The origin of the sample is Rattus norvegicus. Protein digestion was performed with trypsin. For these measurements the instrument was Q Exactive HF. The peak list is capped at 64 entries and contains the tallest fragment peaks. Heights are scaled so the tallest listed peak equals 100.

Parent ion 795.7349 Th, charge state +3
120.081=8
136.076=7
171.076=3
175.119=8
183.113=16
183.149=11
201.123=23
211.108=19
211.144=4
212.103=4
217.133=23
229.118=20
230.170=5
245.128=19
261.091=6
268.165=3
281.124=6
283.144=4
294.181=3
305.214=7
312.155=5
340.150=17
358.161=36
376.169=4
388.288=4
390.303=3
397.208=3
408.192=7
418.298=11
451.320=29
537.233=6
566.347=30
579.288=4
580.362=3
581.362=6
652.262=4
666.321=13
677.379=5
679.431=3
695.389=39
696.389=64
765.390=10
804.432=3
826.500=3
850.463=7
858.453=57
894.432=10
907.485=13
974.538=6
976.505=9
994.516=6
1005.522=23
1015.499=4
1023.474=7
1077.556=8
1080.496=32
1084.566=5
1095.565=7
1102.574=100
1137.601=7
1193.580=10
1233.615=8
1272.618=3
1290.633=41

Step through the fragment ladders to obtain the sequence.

For precursor m/z 795.7349 and charge 3+: neutral mass 2384.183 Da.

In the y series, reading runs from the C-terminus and begins at water plus a proton (19.018):
y1 175.119: +156.101 = R
y ion 579.288: +404.169 = a gap, left open
y ion 666.321: +87.033 = S
y ion 765.390: +99.069 = V
y ion 894.432: +129.042 = E
y ion 1023.474: +129.042 = E
y ion 1080.496: +57.022 = G
y ion 1193.580: +113.084 = L/I
y ion 1290.633: +97.053 = P
From the last y ion to the whole peptide (MH+): 1094.56 = a gap, left open

From the N-terminus, the b series, with one proton (1.007) as its origin:
b1 418.298: +417.291 = L/I with the terminal +304.21
b2 581.362: +163.064 = Y
b3 696.389: +115.027 = D
b5 850.463: +154.074 = a mass that would fit G + P
b6 907.485: +57.022 = G
b7 994.516: +87.031 = S
b8 1095.565: +101.049 = T

What the steps support is [+304.2071]-LYD(154.074 Da)GSTPLGEEVS(404.169 Da)R; they leave the rest open. L is written for L/I.

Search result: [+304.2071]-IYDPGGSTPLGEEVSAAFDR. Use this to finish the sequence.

- PG: calculated 154.074, observed 154.074
- AAFD: calculated 404.170, observed 404.169
The peptide's calculated mass is 2384.182 Da.

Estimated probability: 99%
Interpreted peaks: Imm-F at 120.081; Imm-Y at 136.076; y1 at 175.119; internal PGG at 212.103; internal PLG at 268.165; intact tag at 305.214; internal EEV-H2O at 340.150; internal EEV at 358.161; a1 at 390.303; internal PLGE at 397.208; b1 at 418.298; y5 at 579.288; b2 at 581.362; y6 at 666.321; b3 at 696.389; y7 at 765.390; b5 at 850.463; y8 at 894.432; b6 at 907.485; b7-H2O at 976.505; b7 at 994.516; y9 at 1023.474; b8-H2O at 1077.556; y10 at 1080.496; b8 at 1095.565; y11 at 1193.580; y12-H2O at 1272.618; y12 at 1290.633